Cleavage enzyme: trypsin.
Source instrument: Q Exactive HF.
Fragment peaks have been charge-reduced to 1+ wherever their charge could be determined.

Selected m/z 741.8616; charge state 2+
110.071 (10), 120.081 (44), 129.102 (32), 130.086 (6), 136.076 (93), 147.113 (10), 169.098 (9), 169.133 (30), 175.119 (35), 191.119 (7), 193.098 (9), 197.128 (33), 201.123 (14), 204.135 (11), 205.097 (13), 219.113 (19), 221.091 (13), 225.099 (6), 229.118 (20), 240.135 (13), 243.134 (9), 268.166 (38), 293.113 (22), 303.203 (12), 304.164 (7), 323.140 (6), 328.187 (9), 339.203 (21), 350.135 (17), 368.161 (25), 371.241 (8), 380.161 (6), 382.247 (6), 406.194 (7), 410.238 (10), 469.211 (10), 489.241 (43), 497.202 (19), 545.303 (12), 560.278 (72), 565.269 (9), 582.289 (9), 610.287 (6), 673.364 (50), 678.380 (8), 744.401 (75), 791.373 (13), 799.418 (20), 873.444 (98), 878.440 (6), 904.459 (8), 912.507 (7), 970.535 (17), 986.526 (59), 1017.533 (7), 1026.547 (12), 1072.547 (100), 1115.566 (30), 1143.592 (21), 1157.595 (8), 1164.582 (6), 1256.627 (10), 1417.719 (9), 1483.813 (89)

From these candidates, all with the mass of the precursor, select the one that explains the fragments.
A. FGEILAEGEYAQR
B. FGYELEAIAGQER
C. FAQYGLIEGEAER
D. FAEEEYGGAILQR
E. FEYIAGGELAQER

It's B: FGYELEAIAGQER.

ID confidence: 0.99
Annotated peaks:
ion	m/z
y1	175.119
y2	304.164
y4	489.241
y5	560.278
y6	673.364
y7	744.401
y8	873.444
y9	986.526
y10	1115.566
b2	205.097
b3	368.161
b4	497.202
b5	610.287
a4	469.211
a5	582.289
GY-CO internal	193.098
GY internal	221.091
EL internal	243.134
YE internal	293.113
GYE internal	350.135
YEL internal	406.194
F immonium	120.081
Y immonium	136.076